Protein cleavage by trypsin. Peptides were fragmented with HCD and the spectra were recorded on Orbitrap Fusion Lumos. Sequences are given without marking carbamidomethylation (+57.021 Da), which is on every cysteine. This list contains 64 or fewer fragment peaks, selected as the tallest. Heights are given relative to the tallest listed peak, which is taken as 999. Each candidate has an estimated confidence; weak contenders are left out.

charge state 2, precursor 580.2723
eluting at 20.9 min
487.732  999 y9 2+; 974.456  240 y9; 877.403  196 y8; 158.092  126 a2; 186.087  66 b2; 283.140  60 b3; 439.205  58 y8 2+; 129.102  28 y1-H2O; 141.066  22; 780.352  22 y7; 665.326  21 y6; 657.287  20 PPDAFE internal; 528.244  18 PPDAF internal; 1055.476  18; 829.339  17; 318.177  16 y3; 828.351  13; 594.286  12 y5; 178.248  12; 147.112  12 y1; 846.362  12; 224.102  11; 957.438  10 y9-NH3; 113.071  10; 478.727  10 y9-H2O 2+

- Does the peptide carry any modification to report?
  No modification to report.

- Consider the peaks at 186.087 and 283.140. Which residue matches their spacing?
  Gap of 97.053 observed, consistent with residue mass 97.053 for proline (P).

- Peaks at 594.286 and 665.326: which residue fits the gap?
  With a residue mass of 71.037, alanine (A) matches the gap of 71.040.

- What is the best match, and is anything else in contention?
    NAPPDAFEGNK | 99%

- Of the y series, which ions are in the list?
  y1, y3, y5, y6, y7, y8 and y9.

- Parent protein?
  MDIS1-interacting receptor like kinase 2 (MIK2, Q8VZG8), residues 670 to 680; the same sequence is also encoded elsewhere (other genes: 4).